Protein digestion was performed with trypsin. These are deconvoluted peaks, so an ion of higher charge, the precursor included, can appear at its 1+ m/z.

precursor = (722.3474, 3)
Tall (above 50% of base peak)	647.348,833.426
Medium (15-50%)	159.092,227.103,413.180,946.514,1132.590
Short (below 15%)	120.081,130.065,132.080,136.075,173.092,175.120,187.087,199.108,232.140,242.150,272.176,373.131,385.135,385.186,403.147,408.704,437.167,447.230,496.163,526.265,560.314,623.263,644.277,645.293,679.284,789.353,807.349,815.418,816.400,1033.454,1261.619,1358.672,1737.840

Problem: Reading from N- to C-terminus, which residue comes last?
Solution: Residue: arginine (R).

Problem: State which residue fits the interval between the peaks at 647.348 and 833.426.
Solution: Subtraction gives 186.078, which matches the residue mass of tryptophan (W) (186.079).

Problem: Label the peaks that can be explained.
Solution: y1 +R at 175.12 | y2 +G at 232.14 | y4 +NT at 447.23 | y5 +L at 560.31 | y6 +S at 647.35 | y7 +W at 833.43 | y8 +L at 946.51 | y9 +W at 1132.59 | y10 +E at 1261.62 | y11 +P at 1358.67 | b2 +IQ at 242.15 | b6 at 644.28 | b7 +Y at 807.35 | b9 +PE at 1033.45 | y7-18 at 815.42 | y7-17 at 816.40 | y7-17^2+ at 408.70 | b7-18 at 789.35 | int PE-28 at 199.11 | int PE at 227.10 | int EDSA at 403.15 | int PEW at 413.18 | int DSAY at 437.17 | int PEWL at 526.27 | imm. Y at 136.08 | imm. W at 159.09

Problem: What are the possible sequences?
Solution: IQEDSAYPEWLWSLNTGR
Assignment confidence: 99%

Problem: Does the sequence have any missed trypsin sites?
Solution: Missed cleavages: none.